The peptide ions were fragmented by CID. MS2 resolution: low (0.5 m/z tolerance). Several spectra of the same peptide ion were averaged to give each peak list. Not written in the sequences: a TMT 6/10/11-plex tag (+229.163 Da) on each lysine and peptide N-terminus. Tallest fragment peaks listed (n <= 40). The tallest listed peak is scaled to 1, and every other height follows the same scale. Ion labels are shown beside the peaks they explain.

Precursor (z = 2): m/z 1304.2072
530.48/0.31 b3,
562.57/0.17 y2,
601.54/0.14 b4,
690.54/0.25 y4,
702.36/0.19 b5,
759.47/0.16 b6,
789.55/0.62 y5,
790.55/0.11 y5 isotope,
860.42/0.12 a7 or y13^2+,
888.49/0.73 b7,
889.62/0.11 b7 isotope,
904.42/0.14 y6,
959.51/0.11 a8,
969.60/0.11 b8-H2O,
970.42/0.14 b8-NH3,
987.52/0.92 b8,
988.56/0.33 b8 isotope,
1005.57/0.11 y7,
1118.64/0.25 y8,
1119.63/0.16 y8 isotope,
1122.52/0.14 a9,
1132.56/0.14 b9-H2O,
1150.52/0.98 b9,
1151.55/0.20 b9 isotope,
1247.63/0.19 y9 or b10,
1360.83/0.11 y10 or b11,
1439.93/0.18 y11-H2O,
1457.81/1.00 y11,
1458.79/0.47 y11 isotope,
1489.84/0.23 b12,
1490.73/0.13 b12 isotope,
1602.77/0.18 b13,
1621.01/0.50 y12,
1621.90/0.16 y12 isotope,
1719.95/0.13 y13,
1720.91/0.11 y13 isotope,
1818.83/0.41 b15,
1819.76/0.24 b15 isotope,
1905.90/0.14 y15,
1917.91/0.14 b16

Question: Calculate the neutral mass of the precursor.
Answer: From (m/z − 1.00728) × 2 we get 2606.400 Da.

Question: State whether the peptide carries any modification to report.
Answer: No reportable modification.

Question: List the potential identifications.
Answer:
1. NSVATGEVYPLELTDVGAWK	0.99

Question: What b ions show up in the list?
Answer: b3, b4, b5, b6, b7, b8, b9, b12, b13, b15 and b16.

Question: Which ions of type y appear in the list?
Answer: y2, y4, y5, y6, y7, y8, y11, y12, y13 and y15.

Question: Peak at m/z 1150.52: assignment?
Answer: m/z 1150.52: b9, the first 9 residues (NSVATGEVY), charge 1+.